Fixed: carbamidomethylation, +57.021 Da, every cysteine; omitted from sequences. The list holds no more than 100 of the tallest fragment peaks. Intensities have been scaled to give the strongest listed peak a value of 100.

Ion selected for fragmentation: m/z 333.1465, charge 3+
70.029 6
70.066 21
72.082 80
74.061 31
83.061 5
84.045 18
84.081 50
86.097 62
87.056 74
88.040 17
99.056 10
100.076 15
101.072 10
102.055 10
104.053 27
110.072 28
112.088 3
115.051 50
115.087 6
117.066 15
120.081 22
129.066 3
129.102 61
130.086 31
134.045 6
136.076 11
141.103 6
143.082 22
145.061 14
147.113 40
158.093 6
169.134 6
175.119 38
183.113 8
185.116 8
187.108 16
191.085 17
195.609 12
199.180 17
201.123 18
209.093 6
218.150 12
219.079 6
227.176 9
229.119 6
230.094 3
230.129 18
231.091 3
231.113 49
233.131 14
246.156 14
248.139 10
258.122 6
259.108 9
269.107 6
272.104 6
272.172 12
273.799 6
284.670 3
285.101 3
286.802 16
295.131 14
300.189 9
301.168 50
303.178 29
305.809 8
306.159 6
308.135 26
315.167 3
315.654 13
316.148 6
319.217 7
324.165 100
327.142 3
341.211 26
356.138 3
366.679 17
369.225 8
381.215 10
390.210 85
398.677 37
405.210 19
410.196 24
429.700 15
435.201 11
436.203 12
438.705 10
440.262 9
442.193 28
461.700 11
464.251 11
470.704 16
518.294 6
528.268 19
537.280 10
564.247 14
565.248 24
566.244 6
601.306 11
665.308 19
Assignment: GGSMHM[Oxidation]YAK (prob. 98%)
Mods: oxidation on M6 | Chemical formula: C41H64N12O13S2 | Precursor mass error: +1.9 ppm | Share of listed intensity explained: 35% | Protein's organism: Homo sapiens | Measured neutral mass: 996.418 Da
Marked peaks:
147.113  y1
74.061  y1 2+
218.150  y2
381.215  y3
665.308  y5
398.677  y6 2+
442.193  y7 2+
295.131  y7 3+
470.704  y8 2+
115.051  b2
129.102  y1-H2O
130.086  y1-NH3
201.123  y2-NH3
464.251  y4-CH4SO
601.306  y5-CH4SO
366.679  y6-CH4SO 2+
410.196  y7-CH4SO 2+
438.705  y8-CH4SO 2+
461.700  y8-H2O 2+
87.056  a2
327.142  p-H2O 3+
356.138  int(SMH)
84.081  imm(K-NH3)
104.053  imm(M)
110.072  imm(H)
136.076  imm(Y)

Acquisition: The sample analysed here came from Homo sapiens. Recorded for this sample: material: glioblastoma cell line cells. Fragmentation was done with HCD.